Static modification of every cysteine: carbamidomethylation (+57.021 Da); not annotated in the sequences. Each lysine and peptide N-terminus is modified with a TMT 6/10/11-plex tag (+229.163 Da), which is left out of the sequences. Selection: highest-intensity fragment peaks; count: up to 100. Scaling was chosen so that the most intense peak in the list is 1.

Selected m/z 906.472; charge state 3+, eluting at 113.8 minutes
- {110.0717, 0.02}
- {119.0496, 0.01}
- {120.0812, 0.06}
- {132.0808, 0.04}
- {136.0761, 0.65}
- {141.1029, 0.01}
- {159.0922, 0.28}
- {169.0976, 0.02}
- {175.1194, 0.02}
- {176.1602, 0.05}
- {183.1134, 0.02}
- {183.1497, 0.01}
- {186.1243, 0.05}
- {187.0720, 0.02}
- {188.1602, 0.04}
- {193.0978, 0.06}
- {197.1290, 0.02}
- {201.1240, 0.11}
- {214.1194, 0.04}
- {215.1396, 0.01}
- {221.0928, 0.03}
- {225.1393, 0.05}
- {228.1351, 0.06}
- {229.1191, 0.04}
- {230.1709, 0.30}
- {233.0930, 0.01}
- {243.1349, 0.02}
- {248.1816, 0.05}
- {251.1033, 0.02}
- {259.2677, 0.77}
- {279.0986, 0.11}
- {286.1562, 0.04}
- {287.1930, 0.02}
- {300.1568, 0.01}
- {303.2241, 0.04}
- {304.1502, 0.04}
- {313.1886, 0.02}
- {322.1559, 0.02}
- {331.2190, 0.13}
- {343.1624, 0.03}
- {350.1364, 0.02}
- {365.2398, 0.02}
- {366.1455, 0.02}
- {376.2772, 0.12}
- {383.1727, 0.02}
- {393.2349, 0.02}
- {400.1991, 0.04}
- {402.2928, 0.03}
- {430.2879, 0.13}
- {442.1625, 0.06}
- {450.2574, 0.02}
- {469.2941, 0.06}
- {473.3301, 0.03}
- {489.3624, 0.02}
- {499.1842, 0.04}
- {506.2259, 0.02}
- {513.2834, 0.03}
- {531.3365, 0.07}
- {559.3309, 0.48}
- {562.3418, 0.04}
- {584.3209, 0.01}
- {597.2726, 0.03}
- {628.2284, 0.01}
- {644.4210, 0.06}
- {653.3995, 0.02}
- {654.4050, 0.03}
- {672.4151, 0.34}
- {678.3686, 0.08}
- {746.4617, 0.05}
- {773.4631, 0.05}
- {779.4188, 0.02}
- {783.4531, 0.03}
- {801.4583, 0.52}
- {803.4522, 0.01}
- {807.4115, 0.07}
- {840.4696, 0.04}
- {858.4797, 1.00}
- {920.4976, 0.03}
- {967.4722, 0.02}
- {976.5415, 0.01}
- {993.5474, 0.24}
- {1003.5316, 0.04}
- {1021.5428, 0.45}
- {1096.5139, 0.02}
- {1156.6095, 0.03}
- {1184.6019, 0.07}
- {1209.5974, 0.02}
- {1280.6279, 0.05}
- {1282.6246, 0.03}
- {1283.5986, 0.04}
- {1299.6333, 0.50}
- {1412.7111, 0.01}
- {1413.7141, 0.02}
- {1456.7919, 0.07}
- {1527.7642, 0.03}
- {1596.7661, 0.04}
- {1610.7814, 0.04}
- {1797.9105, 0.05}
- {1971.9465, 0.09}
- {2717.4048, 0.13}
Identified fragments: 376.28 -> y1 +K | 562.34 -> y3 +GE | 746.46 -> y5 +AI | 1456.79 -> y11 | 1797.91 -> y14 +PED | 393.23 -> b1 +Y | 450.26 -> b2 +G | 678.37 -> b4 +LD | 807.41 -> b5 +E | 920.50 -> b6 +I | 1971.95 -> b15 | 365.24 -> a1 | 779.42 -> a5 | 2717.40 -> precursor | 120.08 -> Imm-F | 136.08 -> Imm-Y | 230.17 -> cleaved tag
Sequence: YGLDEIPEDIAELFDAIGEK with a sodium ion in place of a proton (+21.982 Da) (unlocalised)
Estimated probability: 0.40

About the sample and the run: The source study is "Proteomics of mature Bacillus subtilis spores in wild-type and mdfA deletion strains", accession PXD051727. The biological material was derived from Bacillus subtilis PY79. Experimental condition: strain: PY79; material: mature spores; extract: high pH reversed-phase peptide fraction; fraction: 4. The peptides result from digestion with trypsin. Instrument = Orbitrap Fusion.